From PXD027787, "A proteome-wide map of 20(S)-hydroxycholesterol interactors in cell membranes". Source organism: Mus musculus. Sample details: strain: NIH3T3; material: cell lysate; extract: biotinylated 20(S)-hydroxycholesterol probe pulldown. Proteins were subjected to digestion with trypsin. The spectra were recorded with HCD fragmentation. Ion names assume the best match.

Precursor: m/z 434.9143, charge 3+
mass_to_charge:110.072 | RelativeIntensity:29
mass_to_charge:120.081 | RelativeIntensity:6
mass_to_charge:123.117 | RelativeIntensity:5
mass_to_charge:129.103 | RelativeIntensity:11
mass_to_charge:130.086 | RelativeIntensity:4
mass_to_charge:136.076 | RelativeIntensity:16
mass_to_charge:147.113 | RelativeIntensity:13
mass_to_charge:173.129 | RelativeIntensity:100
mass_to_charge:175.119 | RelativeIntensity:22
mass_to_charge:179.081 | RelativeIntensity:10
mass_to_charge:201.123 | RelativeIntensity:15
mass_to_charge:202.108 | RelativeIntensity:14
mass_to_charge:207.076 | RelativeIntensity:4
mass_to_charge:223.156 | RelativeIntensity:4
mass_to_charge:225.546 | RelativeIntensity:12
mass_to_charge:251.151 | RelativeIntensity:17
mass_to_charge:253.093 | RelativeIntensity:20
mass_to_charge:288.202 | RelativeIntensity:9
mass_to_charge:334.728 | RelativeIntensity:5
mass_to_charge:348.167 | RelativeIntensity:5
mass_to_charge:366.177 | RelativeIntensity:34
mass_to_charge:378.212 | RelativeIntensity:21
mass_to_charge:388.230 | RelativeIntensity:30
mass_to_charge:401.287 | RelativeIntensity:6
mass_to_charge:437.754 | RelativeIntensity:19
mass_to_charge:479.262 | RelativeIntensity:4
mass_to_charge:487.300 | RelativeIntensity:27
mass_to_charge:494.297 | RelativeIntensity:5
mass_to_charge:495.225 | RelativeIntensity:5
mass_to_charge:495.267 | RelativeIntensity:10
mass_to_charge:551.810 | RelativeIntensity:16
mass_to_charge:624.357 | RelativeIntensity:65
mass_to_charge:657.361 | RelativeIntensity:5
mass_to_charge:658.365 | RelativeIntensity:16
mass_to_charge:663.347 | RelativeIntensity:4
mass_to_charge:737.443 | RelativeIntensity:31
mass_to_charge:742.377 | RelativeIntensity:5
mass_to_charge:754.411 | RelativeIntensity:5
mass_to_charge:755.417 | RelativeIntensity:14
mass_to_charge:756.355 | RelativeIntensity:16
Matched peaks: 175.119: y_1, 388.230: y_4, 487.300: y_5, 624.357: y_6, 737.443: y_7, 437.754: y_8++, 495.267: y_9++, 551.810: y_10++, 201.123: b_2, 173.129: a_2, 223.156: int HL-CO, 251.151: int HL, 253.093: int DH, 366.177: int LDH, 479.262: int LLDH, 110.072: Imm-H
Possible peptides:
* SLLDHLHVGVGR | very high, 99%
Modified residues: none; Calculated monoisotopic mass: 1301.7204 Da; Error: +0.5 ppm; Intensity explained: 67%; Bond coverage: 8 of 11; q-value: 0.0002; Protein match: Metal cation symporter ZIP14 (Slc39a14, Q75N73); Residues: 62-73; Taxon: Mus musculus; Observed mass: 1301.721 Da; Order not shown by the fragments: S1-L2, G9-G11